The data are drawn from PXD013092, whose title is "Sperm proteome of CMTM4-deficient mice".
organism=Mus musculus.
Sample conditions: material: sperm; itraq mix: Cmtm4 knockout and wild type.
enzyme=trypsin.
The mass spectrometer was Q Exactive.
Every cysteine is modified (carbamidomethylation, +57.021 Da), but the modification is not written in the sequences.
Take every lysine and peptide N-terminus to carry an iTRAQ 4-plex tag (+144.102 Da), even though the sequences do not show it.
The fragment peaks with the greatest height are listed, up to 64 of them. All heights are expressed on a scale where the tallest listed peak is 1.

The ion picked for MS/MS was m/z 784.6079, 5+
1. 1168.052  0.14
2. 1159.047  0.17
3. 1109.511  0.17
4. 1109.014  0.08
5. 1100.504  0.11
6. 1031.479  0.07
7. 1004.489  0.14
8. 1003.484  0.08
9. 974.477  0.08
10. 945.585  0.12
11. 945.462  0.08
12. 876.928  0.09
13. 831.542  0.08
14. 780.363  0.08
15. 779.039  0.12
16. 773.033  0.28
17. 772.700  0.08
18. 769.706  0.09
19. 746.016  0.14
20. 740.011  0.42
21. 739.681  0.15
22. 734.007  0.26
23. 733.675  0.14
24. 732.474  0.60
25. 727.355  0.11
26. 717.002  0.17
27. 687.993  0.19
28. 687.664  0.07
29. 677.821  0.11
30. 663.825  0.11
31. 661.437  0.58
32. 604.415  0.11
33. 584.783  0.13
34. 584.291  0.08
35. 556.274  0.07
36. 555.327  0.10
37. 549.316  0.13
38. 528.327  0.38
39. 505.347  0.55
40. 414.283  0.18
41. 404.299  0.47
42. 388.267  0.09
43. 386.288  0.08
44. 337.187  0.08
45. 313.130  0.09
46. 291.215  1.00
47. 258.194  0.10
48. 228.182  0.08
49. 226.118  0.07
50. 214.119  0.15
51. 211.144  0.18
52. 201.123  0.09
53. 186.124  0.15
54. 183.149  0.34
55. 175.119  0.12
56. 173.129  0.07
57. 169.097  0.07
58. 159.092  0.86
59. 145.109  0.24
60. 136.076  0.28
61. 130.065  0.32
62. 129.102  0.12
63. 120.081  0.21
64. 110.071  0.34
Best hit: no reliable match
Observed mass: 3918.003 Da